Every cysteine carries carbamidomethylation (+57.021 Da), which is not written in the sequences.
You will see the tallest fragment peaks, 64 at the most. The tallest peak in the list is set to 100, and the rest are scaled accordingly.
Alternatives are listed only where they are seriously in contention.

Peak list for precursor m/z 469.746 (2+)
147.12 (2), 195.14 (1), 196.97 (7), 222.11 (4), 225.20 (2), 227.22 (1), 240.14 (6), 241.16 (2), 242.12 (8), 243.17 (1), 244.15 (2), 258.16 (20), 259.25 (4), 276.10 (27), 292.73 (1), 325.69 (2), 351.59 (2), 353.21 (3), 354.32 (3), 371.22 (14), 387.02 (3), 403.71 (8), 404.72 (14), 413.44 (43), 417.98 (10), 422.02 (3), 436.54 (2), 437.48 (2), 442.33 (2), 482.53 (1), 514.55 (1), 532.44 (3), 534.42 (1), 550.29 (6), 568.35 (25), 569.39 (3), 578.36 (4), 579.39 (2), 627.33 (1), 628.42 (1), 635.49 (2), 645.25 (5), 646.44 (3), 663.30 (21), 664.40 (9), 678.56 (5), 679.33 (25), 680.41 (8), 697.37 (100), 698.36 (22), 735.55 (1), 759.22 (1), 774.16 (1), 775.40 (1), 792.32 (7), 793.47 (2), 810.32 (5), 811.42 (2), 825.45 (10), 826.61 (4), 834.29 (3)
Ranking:
1) LKEYEEK (confidence 99%)
Modifications: none; Elemental formula: C42H67N9O15; Theoretical neutral mass: 937.4757 Da; Explained intensity: 75%; Backbone bonds with an ion: 5 of 6; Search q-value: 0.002; Protein match: DNA polymerase I (polA, O34996); Position in protein: 515-521; Taxon: Bacillus subtilis; Measured neutral mass: 937.477 Da
Assignments:
147.12 → y1
276.10 → y2
568.35 → y4
697.37 → y5
825.45 → y6
413.44 → y6²⁺
242.12 → b2
371.22 → b3
663.30 → b5
792.32 → b6
258.16 → y2-H2O
550.29 → y4-H2O
679.33 → y5-H2O
353.21 → b3-H2O
645.25 → b5-H2O
569.39 → y4 13C
664.40 → b5 13C
680.41 → y5-H2O 13C
698.36 → y5 13C
793.47 → b6 13C
826.61 → y6 13C

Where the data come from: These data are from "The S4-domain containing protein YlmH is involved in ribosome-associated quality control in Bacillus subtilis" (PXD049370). The sample was obtained from Bacillus subtilis subsp. subtilis str. 168. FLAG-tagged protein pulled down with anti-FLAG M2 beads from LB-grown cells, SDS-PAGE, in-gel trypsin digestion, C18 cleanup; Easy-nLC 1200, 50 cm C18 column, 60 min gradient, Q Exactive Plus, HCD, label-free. Recorded for this sample: strain: 168; material: cells; medium: LB; extract: anti-FLAG affinity pull-down, in-gel tryptic digest. The peptides result from digestion with trypsin. Acquired on Q Exactive Plus. Fragments were measured at unit resolution, so match them within 0.5 m/z.